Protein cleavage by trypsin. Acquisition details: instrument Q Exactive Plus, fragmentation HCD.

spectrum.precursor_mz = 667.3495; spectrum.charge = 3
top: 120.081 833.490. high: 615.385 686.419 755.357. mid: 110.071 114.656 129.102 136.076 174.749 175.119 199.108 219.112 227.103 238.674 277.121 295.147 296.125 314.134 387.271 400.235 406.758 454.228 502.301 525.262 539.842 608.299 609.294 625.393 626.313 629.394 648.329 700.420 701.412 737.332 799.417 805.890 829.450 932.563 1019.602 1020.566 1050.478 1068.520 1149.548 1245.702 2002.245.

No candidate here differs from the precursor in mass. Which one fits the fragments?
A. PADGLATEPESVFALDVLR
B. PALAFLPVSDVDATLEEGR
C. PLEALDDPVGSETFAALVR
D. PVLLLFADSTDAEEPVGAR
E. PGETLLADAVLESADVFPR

Answer: A

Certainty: 99%
Annotated peaks: Imm-F at 120.081; y1 at 175.119; internal-EP-CO at 199.108; internal-FA at 219.112; internal-EP at 227.103; internal-PES-H2O at 296.125; internal-PES at 314.134; y3 at 387.271; b5 at 454.228; y4 at 502.301; b6 at 525.262; b7-H2O at 608.299; y5 at 615.385; b7 at 626.313; y6 at 686.419; b8-H2O at 737.332; b8 at 755.357; y7 at 833.490; y8 at 932.563; y9 at 1019.602; b11-H2O at 1050.478; b12-H2O at 1149.548; y11 at 1245.702